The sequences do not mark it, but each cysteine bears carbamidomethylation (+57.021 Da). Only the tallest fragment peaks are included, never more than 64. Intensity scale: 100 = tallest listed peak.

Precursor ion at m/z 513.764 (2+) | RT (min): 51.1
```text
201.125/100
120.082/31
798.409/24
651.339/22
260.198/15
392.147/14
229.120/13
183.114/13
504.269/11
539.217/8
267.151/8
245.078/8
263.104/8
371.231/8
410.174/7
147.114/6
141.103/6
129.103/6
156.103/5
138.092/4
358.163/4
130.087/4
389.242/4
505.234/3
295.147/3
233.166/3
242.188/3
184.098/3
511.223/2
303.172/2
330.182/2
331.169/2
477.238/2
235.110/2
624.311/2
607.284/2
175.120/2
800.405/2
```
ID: DLFFN(+0.98)EIK - near certain
Elemental formula: C49H71N9O15
Monoisotopic mass: 1025.5070 Da
Bond coverage: 6 of 7
Source protein: Growth/differentiation factor 5 (GDF5, P43026)
Position in protein: 352-359
Protein's organism: Homo sapiens
Neutral mass: 1025.513 Da
Residues whose order the peaks leave open: D1-L2
Peak labels: 201.125 = a2; 120.082 = F immonium; 798.409 = y6; 651.339 = y5; 260.198 = y2; 392.147 = int FN(+0.98)E; 229.120 = b2; 504.269 = y4; 539.217 = int FFN(+0.98)E; 267.151 = int FF-CO; 245.078 = int N(+0.98)E; 263.104 = int FN(+0.98); 371.231 = y3-H2O; 410.174 = int FFN(+0.98); 147.114 = y1; 129.103 = y1-H2O; 358.163 = int N(+0.98)EI; 130.087 = y1-NH3; 389.242 = y3; 505.234 = int FN(+0.98)EI; 295.147 = int FF; 242.188 = y2-H2O; 235.110 = int FN(+0.98)-CO

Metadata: Organism of origin: Homo sapiens. The proteins underwent trypsin digestion. Spectra were acquired by HCD fragmentation.